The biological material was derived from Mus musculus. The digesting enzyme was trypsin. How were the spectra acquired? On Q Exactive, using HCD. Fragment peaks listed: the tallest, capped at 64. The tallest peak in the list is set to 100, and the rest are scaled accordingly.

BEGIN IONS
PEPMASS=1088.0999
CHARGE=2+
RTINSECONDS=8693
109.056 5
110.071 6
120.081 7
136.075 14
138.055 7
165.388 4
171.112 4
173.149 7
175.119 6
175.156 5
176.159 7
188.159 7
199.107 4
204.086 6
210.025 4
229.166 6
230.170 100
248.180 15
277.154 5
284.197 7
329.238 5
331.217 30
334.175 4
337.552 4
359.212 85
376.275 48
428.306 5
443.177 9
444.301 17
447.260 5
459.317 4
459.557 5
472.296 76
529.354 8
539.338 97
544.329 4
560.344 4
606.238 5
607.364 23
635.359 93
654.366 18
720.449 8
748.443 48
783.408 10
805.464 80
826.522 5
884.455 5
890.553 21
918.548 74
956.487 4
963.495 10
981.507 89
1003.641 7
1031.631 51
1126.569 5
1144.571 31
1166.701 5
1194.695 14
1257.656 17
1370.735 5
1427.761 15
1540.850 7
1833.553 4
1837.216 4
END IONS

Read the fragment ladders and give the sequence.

Charge 2+ and m/z 1088.0999 put the neutral mass of the precursor at 2174.185 Da.

In the y series, reading runs from the C-terminus and begins at water plus a proton (19.018):
y1 376.275: +357.257 = K(+229.16)
y2 539.338: +163.063 = Y
y3 654.366: +115.028 = D
y4 783.408: +129.042 = E
y5 884.455: +101.047 = T
y6 981.507: +97.052 = P
y7 1144.571: +163.064 = Y
y8 1257.656: +113.085 = L/I
y9 1370.735: +113.079 = L/I
y10 1427.761: +57.026 = G
y11 1540.850: +113.089 = L/I
Delta (MH+ - last y): 634.34 = an unassigned stretch

Series: b; read from: N-terminus; start: a proton (1.007):
b1 359.212: +358.205 = E with the terminal +229.16
b2 472.296: +113.084 = L/I
b3 635.359: +163.063 = Y
b4 748.443: +113.084 = L/I
b5 805.464: +57.021 = G
b6 918.548: +113.084 = L/I
b7 1031.631: +113.083 = L/I
b8 1194.695: +163.064 = Y

Assigned peptide (+229.16)-ELYLGLLYPTEDYK(+229.16), theoretical mass 2174.192 Da. Note that the steps do not separate L from I.

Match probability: 99%
Marked peaks: y1 = 376.275, y2 = 539.338, y3 = 654.366, y4 = 783.408, y5 = 884.455, y6 = 981.507, y7 = 1144.571, y8 = 1257.656, y9 = 1370.735, y10 = 1427.761, y11 = 1540.850, b1 = 359.212, b2 = 472.296, b3 = 635.359, b4 = 748.443, b5 = 805.464, b6 = 918.548, b7 = 1031.631, b8 = 1194.695, y6-H2O = 963.495, y7-H2O = 1126.569, a1 = 331.217, a2 = 444.301, a3 = 607.364, a4 = 720.449, a6 = 890.553, a7 = 1003.641, a8 = 1166.701, internal LG = 171.112, internal PT = 199.107, internal LY = 277.154, internal LGL = 284.197, internal YLG = 334.175, internal PTED = 443.177, internal LYLG = 447.260, internal PTEDY = 606.238, imm(Y) = 136.075, cleaved tag = 230.170